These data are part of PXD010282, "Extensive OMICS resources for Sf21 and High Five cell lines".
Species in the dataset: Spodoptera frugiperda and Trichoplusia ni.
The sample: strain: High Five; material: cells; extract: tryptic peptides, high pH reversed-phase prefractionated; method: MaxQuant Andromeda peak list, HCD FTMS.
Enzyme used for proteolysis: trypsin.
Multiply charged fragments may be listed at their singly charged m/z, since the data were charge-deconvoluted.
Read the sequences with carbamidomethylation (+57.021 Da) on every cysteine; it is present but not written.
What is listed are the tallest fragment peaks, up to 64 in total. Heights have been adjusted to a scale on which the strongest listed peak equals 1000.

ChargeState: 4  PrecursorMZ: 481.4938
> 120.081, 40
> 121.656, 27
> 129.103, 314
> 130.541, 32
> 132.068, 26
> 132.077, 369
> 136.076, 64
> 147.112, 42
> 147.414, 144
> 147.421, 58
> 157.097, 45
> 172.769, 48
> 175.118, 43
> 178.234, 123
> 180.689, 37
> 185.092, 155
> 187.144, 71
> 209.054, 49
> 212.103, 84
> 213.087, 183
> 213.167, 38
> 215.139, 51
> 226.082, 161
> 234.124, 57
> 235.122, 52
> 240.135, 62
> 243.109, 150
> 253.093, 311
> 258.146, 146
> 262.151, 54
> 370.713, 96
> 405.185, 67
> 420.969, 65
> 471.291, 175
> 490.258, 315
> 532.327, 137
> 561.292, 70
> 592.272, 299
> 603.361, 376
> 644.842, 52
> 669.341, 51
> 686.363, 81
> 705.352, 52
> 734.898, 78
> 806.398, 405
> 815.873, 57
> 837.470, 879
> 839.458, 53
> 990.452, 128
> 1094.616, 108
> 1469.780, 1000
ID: NQPDPNYKEPHAIFPR
How sure: 99%
Molecular formula: C87H127N25O25
Precursor error: +1.3 ppm
Share of listed intensity explained: 38%
Cleavages seen: 9 of 15
Measured neutral mass: 1921.946 Da
Residues the ladder does not order: N1-Q2, P3-D4, N6-Y7, K8-E9, I13-P15
Ion assignments:
175.118,y1
532.327,y4
603.361,y5
370.713,y6 2+
837.470,y7
1094.616,y9
686.363,y11 2+
734.898,y12 2+
490.258,y12 3+
420.969,y14 4+
243.109,b2
592.272,b10 2+
226.082,b2-NH3
120.081,immonium F
136.076,immonium Y